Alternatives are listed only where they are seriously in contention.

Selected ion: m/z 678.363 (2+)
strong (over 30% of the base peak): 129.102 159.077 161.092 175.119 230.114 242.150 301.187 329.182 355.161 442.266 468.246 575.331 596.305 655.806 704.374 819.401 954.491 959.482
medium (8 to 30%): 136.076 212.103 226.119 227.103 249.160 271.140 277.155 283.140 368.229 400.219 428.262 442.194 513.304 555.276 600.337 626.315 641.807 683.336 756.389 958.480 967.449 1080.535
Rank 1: TGAVIASPEQLQAA
Conf.: firm
Mods: none
Calculated mass: 1354.7092 Da
Source protein: Aggrecan core protein (ACAN, P16112)
Peptide ends: one end was not made by the enzyme
Peak assignments: 159.08 = b2, 161.09 = y2, 212.10 = b3-H2O, 230.11 = b3, 271.14 = y3-H2O, 301.19 = a4, 329.18 = b4, 355.16 = internal-PEQ, 442.19 = internal-SPEQ, 442.27 = b5, 468.25 = internal-PEQL, 513.30 = b6, 596.31 = internal-PEQLQ, 600.34 = b7, 756.39 = y7, 954.49 = b10

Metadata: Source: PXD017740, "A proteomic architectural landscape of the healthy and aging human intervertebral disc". This sample is of Homo sapiens origin. Peptides were generated by digestion with trypsin. The fragmentation method was HCD, and the measurements were made on Orbitrap Fusion Lumos.